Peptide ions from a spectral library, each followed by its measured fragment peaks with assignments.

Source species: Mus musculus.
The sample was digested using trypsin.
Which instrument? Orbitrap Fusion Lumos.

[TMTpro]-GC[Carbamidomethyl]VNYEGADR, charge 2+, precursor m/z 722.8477
```text
110.072;264
116.071;71
136.076;305 = immonium Y
146.339;67
158.094;85 = y1-NH3
175.119;789 = y1
230.173;176
246.868;66
273.121;75 = y2-NH3
305.214;110 = cleaved tag
418.206;469 = y4
449.729;79
520.302;82
522.270;228 = b2
546.605;78
559.281;67
577.328;163
593.343;118 = a3
621.339;92 = b3
690.427;86
735.386;307 = b4
807.346;113
824.357;89 = y7
923.428;86 = y8
933.486;89
1215.524;117
1270.544;94
1271.545;165
1272.548;190
1273.578;115
1283.551;257
1288.563;730
1289.573;999
1416.725;94
```
Confidence: 0.99

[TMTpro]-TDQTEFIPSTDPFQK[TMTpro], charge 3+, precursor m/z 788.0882
```text
101.072;174 = immonium Q
102.056;186 = immonium E
110.072;340
120.081;814 = immonium F
136.077;297
141.103;145
159.096;84
169.097;145
173.148;88
175.120;223
185.094;84
187.873;84
200.105;102
213.088;131
217.137;103
230.171;416
255.146;113
272.172;462
297.158;298
305.216;309 = cleaved tag
323.226;280
329.130;161
354.193;125
366.703;96
368.195;106
388.292;87
389.709;115
390.306;107
401.167;159 = int(PSTD)
418.301;302
451.321;643 = y1
472.256;136
508.345;177
521.295;251 = b2
562.355;120 = y2-NH3
578.338;108
579.386;188 = y2
601.302;176
623.381;141
649.346;131 = b3
675.411;115
679.372;131
707.376;621
714.379;121
726.444;95 = y3
748.374;93
750.412;243
778.411;999
779.424;217
815.436;378
823.503;251 = y4
851.474;153
879.446;577 = b5
891.496;574
928.517;231
986.613;195
999.540;447
1023.558;110
1026.511;247 = b6
1051.526;311
1127.620;220
1198.618;103
1295.709;298
1420.800;119
```
Confidence: 0.99

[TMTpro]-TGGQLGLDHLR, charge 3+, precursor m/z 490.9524
```text
101.071;206 = immonium Q
110.072;733 = immonium H
143.119;166 = int(LG-CO)
158.094;84 = y1-NH3
159.077;42
171.114;66 = int(LG)
175.120;596 = y1
186.088;59 = int(GQ)
194.630;63
197.130;107
213.135;115 = y3^2
223.141;86
225.100;58 = int(DH-CO)
230.171;92
251.151;136 = int(HL)
253.095;180 = int(DH)
254.151;43
260.659;67
269.167;54
270.651;90 = y4^2
288.205;171 = y2
305.217;111 = cleaved tag
355.702;75 = y6^2
362.236;49
366.181;60 = int(LDH)
388.252;68
390.229;46
390.741;47
395.206;95
406.265;281 = b1
408.238;89 = y3-NH3
420.997;48
423.200;107 = int(GLDH)
425.263;887 = y3
442.277;131
449.269;99
451.323;59
463.285;516 = b2
508.290;84
516.315;57
520.307;817 = b3
523.267;87 = y4-NH3
536.289;110
537.335;519
540.290;430 = y4
587.353;155
620.371;398 = a4
631.340;56 = b4-NH3
633.358;92
647.363;45
648.366;888 = b4
653.376;232 = y5
675.364;41
692.385;43 = y6-H2O
693.373;123 = y6-NH3
710.396;999 = y6
716.431;42
724.415;66
746.438;52
761.453;55 = b5
801.446;51 = b6-NH3
818.476;82 = b6
823.481;240 = y7
934.523;40
```
Confidence: 0.99